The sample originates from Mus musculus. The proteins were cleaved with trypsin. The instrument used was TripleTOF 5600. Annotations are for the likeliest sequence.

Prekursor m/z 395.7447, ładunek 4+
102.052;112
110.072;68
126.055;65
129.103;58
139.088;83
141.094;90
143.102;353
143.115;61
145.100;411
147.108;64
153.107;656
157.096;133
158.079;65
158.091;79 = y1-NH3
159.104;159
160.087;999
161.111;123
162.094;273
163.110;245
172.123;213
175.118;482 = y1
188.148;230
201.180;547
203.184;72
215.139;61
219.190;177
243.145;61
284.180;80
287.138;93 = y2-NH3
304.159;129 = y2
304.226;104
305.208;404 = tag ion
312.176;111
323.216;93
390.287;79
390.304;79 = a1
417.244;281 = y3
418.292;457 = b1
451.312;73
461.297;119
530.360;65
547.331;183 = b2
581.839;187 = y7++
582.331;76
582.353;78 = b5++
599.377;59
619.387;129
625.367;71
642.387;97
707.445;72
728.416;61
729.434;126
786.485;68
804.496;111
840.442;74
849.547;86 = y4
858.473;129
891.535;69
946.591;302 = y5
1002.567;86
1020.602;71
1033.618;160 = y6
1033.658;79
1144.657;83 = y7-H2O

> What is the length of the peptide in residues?
Length: 8 residues.

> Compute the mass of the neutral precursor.
1578.950 Da, found by subtracting 1.00728 from the m/z and multiplying the difference by 4.

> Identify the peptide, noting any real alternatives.
  (itraq8)-IESPK(itraq8)LER (high, 99%)

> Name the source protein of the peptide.
Heat shock protein 105 kDa (Hsph1, Q61699), residues 808 to 815.

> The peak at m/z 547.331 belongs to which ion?
The ion at m/z 547.331 is b2, corresponding to the first 2 residues (IE), charge 1+.

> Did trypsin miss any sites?
Yes, 1; the enzyme did not cut after K5.